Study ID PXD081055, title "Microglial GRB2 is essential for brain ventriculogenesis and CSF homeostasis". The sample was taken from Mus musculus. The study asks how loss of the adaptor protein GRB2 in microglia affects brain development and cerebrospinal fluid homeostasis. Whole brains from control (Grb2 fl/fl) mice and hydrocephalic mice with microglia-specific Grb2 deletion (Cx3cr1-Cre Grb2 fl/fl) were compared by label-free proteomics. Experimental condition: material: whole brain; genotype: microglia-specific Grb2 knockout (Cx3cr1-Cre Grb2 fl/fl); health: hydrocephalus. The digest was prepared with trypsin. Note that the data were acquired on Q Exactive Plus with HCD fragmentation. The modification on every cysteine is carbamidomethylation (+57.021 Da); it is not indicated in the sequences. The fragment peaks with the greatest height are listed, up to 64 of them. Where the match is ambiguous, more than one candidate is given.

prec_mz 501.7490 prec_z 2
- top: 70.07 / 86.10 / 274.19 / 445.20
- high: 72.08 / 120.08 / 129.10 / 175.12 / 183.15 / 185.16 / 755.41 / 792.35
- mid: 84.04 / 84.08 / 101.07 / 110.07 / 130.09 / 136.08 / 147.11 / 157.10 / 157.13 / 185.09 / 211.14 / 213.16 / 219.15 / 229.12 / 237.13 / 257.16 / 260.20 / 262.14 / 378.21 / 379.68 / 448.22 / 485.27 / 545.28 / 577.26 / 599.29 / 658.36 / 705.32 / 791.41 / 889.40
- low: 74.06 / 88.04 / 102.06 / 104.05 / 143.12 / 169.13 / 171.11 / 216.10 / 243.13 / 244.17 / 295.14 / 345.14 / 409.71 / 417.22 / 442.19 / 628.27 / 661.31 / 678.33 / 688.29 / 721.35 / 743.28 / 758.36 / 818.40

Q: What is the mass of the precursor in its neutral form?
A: 1001.483 Da, found by subtracting 1.00728 from the m/z and multiplying the difference by 2.

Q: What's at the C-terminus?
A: K, lysine.

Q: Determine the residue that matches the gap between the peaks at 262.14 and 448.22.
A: Spacing 186.08 -> tryptophan (W), residue mass 186.08.

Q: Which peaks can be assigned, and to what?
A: L/I immonium 86.10, P immonium 70.07, y7++ 445.20, y6 792.35, y1-H2O 129.10, a2 183.15, y1 147.11, K-NH3 immonium 84.08, y7 889.40, y1-NH3 130.09, y3 448.22, b2 211.14, Q immonium 101.07, int PS 185.09, y4 577.26, E-H2O immonium 84.04, int PS-CO 157.10, y2 262.14, y5 705.32, int SQE 345.14, int PSQE 442.19, E immonium 102.06, y5-NH3 688.29, int PSQEW 628.27, int SQ 216.10, D immonium 88.04

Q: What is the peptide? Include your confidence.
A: {"LPSQEWDK": "near certain"}

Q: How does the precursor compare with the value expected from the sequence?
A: Theoretical m/z = 501.7482, thus error = +1.6 ppm.

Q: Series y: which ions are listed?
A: y1, y2, y3, y4, y5, y6 and y7.

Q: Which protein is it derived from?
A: Alpha-1,3/1,6-mannosyltransferase ALG2 (Alg2, Q9DBE8), residues 254 to 261.

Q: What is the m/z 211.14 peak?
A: The ion b2 gives the peak at m/z 211.14; it corresponds to the first 2 residues (LP), charge 1+.